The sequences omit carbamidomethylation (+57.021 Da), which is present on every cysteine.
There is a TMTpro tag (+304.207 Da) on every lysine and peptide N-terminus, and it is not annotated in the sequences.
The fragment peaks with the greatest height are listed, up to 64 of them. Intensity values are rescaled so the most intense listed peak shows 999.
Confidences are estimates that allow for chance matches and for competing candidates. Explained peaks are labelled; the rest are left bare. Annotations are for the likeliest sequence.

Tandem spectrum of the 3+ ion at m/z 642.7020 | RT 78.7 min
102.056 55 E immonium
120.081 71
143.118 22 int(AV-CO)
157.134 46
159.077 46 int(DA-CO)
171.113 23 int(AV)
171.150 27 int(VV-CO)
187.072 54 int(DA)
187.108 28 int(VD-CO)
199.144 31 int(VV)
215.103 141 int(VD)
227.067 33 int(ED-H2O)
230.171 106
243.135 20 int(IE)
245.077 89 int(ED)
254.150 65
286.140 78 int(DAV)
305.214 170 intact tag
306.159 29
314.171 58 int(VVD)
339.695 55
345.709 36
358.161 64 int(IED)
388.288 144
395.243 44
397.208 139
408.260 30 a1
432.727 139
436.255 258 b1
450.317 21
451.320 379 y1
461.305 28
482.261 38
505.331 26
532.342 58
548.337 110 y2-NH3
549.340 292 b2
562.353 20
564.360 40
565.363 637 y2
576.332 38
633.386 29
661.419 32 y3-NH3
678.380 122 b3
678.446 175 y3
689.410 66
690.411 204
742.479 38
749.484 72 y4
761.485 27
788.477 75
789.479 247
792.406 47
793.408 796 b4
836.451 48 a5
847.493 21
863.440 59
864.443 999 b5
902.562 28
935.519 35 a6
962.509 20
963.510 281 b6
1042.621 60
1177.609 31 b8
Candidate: MIEDAVVDALNK, 99%
Mods: only the fixed ones
Elemental formula: C72[13C]14H146N16[15N]4O26S
Intensity explained: 72%
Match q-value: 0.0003

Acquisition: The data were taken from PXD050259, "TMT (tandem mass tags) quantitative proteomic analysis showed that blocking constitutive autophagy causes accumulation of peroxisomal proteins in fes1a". The sample material stems from Arabidopsis thaliana. Protein digestion was performed with trypsin. Fragmentation: HCD; instrument: Q Exactive HF.